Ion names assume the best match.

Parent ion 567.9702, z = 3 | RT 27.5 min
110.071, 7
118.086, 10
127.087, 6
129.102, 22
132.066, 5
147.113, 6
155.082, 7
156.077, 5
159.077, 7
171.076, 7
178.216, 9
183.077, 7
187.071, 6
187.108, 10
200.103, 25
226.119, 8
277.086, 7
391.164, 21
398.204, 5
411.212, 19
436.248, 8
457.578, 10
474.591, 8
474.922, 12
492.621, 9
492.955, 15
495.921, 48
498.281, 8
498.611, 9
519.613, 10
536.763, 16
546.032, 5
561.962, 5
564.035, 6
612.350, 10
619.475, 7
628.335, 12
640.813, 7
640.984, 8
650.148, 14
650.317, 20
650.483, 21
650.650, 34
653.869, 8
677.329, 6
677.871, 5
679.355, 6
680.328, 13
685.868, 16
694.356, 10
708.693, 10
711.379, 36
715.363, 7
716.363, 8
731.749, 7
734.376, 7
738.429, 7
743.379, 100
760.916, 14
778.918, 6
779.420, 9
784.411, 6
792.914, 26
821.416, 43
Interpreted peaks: 110.07 is immonium H, 118.09 is y1, 561.96 is precursor-H2O^3, 612.35 is b11^2, 685.87 is b12^2, 734.38 is b13-H2O^2, 743.38 is b13^2, 784.41 is b14-NH3^2, 792.91 is b14^2
Putative IDs: {"TEHAKRKTVTAM[+15.9949]DVV": "90%"}
Mods: oxidation on M12
Formula: C71H124N22O24S
Mass error: +0.5 ppm
Share of listed intensity explained: 22%
Backbone bonds with an ion: 4 of 14
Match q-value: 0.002
Observed mass: 1700.889 Da
Order taken from the database: T1-A11

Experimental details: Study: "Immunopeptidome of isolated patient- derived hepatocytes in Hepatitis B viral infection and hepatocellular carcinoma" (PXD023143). The sample was obtained from Homo sapiens. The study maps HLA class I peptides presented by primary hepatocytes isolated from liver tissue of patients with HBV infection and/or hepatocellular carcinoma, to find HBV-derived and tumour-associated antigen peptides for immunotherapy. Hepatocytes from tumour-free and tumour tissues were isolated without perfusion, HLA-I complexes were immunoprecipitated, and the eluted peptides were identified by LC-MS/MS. Sample details: extract: HLA-I bound peptides (immunoprecipitation). The analysis was done without digesting the sample with a protease. The spectra come from Orbitrap Fusion Lumos, and fragmentation was by HCD.